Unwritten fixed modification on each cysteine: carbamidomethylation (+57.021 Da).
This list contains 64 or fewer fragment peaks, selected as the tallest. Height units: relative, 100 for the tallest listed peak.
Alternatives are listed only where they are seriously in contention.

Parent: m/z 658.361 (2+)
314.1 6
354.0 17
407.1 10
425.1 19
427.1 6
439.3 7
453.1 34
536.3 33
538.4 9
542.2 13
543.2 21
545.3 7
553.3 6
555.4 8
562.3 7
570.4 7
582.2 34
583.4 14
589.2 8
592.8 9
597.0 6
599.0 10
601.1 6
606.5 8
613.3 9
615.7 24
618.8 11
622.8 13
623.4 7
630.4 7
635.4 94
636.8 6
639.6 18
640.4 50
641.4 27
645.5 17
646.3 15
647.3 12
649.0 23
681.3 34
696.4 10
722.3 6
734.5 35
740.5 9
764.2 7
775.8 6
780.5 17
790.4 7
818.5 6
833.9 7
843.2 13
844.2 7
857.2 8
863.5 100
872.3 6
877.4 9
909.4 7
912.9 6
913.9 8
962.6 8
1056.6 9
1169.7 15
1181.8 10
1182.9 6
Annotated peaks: 407.1 -> y_3 +FLK, 536.3 -> y_4 +E, 635.4 -> y_5 +V, 734.5 -> y_6 +V, 863.5 -> y_7 +E, 962.6 -> y_8 +V, 538.4 -> y_9^2+ +L, 453.1 -> b_4, 582.2 -> b_5 +E, 681.3 -> b_6 +V, 780.5 -> b_7 +V, 909.4 -> b_8 +E, 1056.6 -> b_9 +F, 1169.7 -> b_10 +L, 583.4 -> b_5 isotope
Match: (pyro)-QELVEVVEFLK, probability 0.99
Formula: C62H98N12O19
Matched intensity: 46%
Bonds covered: 9 of 10
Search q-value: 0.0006
From protein: ATP-dependent zinc metalloprotease FtsH (ftsH, P37476)
Location: 171-181
Precursor neutral mass: 1314.707 Da

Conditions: Species: Bacillus subtilis subsp. subtilis str. 168. Sample details: strain: 168 trp+; material: cells (intracellular proteins); extract: Lys-C digest; method: LTQ Orbitrap Elite, CID. Ion dissociation was performed by CID. The fragment scans are low resolution (about ±0.5 m/z).